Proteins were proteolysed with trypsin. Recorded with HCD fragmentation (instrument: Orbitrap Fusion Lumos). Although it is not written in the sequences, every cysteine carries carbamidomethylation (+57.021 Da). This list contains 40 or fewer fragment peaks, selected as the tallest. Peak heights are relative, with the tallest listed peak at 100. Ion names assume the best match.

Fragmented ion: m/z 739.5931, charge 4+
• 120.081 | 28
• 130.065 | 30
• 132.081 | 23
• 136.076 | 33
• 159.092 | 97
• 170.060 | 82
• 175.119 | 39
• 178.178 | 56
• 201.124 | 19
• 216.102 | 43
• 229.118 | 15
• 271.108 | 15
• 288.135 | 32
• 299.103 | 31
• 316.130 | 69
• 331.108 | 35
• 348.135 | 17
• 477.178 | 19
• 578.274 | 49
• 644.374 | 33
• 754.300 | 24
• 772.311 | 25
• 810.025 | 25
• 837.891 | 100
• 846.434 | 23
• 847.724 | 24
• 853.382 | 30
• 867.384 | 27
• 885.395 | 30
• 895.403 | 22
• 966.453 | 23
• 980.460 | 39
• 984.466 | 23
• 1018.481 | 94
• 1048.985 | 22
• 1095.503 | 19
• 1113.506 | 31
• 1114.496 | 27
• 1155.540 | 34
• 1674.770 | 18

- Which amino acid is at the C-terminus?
  That is arginine (R).

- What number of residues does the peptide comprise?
  26 residues.

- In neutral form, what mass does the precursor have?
  The value is 2954.343 Da, the product of (m/z − 1.00728) and 4.

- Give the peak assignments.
  y1 (175.12), y5 (644.37), y7 (846.43), y9 (1018.48), y10 (1155.54), y10(2+) (578.27), y15 (1674.77), y15(2+) (837.89), y16(2+) (895.40), y18(2+) (980.46), y19(2+) (1048.99), y20(2+) (1113.51), y22(3+) (810.03), y23(3+) (847.72), b2 (316.13), a2 (288.14), internal IS (201.12), internal EV (229.12), imm(Y) (136.08), imm(W) (159.09)

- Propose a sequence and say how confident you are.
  {"WEVISDEHGIDPTGTYHGDSDLQLDR": 0.99}

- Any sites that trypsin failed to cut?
  No, none.

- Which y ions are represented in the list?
  y1, y5, y7, y9, y10, y15, y16, y18, y19, y20, y22 and y23.